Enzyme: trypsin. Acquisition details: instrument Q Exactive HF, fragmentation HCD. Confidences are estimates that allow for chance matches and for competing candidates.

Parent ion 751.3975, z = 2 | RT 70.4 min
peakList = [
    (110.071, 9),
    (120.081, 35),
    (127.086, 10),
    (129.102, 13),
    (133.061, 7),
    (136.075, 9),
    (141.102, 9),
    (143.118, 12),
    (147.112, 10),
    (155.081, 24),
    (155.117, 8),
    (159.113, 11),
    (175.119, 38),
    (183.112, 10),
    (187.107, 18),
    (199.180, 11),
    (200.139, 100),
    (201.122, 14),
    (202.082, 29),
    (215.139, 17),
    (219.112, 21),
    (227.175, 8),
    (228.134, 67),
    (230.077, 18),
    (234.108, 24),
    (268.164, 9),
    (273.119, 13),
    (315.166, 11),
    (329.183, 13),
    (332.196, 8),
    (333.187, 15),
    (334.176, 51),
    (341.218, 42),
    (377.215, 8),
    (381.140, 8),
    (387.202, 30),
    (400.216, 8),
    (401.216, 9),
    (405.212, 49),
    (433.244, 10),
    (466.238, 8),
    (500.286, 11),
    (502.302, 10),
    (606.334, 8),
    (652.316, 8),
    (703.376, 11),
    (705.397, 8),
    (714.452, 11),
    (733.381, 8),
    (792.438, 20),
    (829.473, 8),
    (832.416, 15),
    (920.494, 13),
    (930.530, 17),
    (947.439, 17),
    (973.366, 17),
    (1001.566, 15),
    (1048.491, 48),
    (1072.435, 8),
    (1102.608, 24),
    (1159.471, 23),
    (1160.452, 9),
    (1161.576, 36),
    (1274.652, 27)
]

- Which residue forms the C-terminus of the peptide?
  The residue is arginine (R).

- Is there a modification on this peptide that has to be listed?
  Yes, the peptide has deamidation on N6.

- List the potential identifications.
  NILLTN[+0.9840]EQLESAR (0.99)

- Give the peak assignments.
    175.119 y1+
  200.139 a2+
  228.134 b2+
  333.187 y3+
  341.218 b3+
  703.376 y6+
  832.416 y7+
  947.439 y8+
  1048.491 y9+
  1161.576 y10+
  1274.652 y11+

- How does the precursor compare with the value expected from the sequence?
  Theoretical m/z = 751.3965, thus error = +1.4 ppm.